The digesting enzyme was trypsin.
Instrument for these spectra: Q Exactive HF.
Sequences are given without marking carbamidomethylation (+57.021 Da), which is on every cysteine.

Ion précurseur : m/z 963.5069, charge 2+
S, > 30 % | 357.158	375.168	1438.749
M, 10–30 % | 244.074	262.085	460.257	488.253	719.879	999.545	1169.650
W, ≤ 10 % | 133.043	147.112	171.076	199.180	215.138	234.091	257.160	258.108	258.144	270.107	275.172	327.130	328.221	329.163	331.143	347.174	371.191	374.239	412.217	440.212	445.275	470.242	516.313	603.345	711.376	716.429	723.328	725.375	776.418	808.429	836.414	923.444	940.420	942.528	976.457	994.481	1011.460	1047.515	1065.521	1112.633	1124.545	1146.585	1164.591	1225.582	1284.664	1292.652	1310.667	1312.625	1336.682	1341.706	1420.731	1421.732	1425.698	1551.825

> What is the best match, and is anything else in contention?
1) CTLIPGDGIGPEISAAVQK, probability 0.99

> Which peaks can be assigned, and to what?
- a1, 133.043
- y1, 147.112
- internal-TL, 215.138
- a2, 234.091
- b2-H2O, 244.074
- y2-H2O, 257.160
- y2-NH3, 258.144
- b2, 262.085
- internal-PGD, 270.107
- y2, 275.172
- internal-PGDG, 327.130
- internal-TLI, 328.221
- a3, 347.174
- b3-H2O, 357.158
- y3, 374.239
- b3, 375.168
- internal-PGDGI, 440.212
- y4, 445.275
- a4, 460.257
- b4-H2O, 470.242
- b4, 488.253
- y5, 516.313
- y6, 603.345
- y7, 716.429
- y15²⁺, 719.879
- y16²⁺, 776.418
- y9, 942.528
- y10, 999.545
- y11, 1112.633
- y12, 1169.650
- y13, 1284.664
- y14, 1341.706
- y15-H2O, 1420.731
- y15-NH3, 1421.732
- y15, 1438.749
- y16, 1551.825
Another precursor seems to contribute: LEQELSTLAGDYEEVTK (2+, m/z 962.97): b3 371.191, y8 940.420, y9 1011.460, y10 1124.545, y12 1312.625, y13 1425.698